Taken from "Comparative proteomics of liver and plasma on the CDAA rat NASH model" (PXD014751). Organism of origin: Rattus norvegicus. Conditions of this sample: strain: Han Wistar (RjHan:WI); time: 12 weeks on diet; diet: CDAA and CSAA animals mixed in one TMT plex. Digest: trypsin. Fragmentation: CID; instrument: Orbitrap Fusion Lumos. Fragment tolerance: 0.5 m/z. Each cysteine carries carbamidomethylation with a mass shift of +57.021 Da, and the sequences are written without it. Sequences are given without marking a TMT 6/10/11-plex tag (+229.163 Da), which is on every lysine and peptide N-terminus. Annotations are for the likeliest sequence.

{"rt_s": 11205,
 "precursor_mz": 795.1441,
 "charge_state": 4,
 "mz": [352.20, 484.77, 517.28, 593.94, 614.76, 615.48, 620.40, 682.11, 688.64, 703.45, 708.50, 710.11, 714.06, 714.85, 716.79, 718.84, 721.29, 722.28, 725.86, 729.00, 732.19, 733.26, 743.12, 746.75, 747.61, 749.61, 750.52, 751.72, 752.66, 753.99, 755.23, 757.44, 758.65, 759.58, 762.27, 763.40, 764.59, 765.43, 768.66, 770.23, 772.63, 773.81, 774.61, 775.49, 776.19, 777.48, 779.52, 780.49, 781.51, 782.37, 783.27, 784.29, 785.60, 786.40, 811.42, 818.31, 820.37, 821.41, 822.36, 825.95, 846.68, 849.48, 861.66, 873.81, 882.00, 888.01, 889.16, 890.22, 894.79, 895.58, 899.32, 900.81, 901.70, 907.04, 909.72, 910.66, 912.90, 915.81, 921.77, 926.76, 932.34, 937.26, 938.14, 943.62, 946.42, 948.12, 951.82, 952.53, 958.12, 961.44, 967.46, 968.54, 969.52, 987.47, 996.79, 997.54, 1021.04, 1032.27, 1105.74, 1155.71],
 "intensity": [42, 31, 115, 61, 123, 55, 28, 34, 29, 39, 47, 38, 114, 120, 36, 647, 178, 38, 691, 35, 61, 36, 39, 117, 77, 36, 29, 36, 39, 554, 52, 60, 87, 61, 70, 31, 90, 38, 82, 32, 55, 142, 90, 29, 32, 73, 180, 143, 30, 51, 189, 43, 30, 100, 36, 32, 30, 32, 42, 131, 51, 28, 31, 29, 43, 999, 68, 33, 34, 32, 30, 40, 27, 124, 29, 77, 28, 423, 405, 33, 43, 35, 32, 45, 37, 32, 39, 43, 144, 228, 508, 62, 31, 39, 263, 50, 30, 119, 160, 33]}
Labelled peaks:
ion	m/z
y4	517.28
y6	703.45
b18^3+	783.27
b21^3+	888.01
b22^3+	921.77
b23^3+	967.46
b15^2+	996.79
b16^2+	1032.27
b17^2+	1105.74
Potential peptides:
1) TQVCGILREELYQGDAFHQADTHIF | 99%
Precursor mass error: -2.5 ppm | Cleavages seen: 8 of 24 | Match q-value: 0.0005 | Source protein: Glucose-6-phosphate 1-dehydrogenase (G6pdx, P05370) | Position in protein: 10-34 | Neutral mass: 3176.547 Da | Order not shown by the fragments: T1-D15, A20-D21, I24-F25